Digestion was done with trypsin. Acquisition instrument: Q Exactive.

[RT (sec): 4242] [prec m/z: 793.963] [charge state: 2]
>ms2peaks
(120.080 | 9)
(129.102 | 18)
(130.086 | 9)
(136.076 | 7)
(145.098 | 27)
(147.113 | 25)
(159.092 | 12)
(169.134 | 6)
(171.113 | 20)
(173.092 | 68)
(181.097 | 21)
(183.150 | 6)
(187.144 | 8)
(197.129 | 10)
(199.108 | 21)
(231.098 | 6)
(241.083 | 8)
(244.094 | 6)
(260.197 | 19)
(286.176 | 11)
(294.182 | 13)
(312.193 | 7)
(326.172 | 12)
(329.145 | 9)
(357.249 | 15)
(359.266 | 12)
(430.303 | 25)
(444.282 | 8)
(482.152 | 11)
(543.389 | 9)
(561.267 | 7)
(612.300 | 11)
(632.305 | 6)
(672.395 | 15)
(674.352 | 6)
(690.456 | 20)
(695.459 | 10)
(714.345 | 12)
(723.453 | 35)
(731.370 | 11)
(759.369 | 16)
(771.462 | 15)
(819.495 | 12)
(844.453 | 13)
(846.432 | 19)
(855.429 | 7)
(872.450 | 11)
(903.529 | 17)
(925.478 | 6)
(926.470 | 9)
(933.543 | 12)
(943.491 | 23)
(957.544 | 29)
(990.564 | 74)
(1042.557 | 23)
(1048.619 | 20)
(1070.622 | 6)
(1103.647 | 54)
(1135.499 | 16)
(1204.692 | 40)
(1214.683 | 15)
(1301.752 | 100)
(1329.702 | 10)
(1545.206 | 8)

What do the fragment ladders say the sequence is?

Taking the precursor at m/z 793.963 with its charge of 2+, we get a neutral mass of 1585.911 Da.

The y-ion series, read from the C-terminus, with a start of 19.018 (water plus a proton):
y1 147.113: +128.095 = K
y2 260.197: +113.084 = L/I
y3 359.266: +99.069 = V
y4 430.303: +71.037 = A
y5 543.389: +113.086 = L/I
y6 690.456: +147.067 = F
y7 819.495: +129.039 = E
y8 933.543: +114.048 = N
y9 990.564: +57.021 = G
y10 1103.647: +113.083 = L/I
y11 1204.692: +101.045 = T
y12 1301.752: +97.060 = P
Gap from the last y ion to MH+: 285.17 = a mass that would fit V + W

b ladder, starting at 1.007 for a proton, read from the N-terminus:
b2 173.092: +172.085 = a mass that would fit A + T
b3 286.176: +113.084 = L/I

The steps fix [gap 172.085]LPTLGNEFLAVLK, where a mass stands for residues that they leave open. Leu and Ile weigh the same, so both are written L.

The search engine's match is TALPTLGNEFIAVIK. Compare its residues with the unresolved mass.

172.085 = TA (calculated 172.085)
Peptide mass: 1585.908 Da (calculated).

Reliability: 0.99
Annotated peaks: 120.080: F immonium, 129.102: y1-H2O, 130.086: y1-NH3, 145.098: a2, 147.113: y1, 171.113: int(LG), 173.092: b2, 181.097: int(PT-H2O), 199.108: int(PT), 244.094: int(NE), 260.197: y2, 286.176: b3, 294.182: int(LPT-H2O), 312.193: int(LPT), 359.266: y3, 430.303: y4, 543.389: y5, 612.300: int(PTLGNE), 690.456: y6, 819.495: y7, 933.543: y8, 990.564: y9, 1103.647: y10, 1204.692: y11, 1301.752: y12
Another precursor seems to contribute: EEDGSIWVDLSPIK, 2+, precursor 794.40. Ions: 357.249: y3, 444.282: y4, 672.395: y6, 771.462: y7, 957.544: y8, 1070.622: y9, 1214.683: y11, 1329.702: y12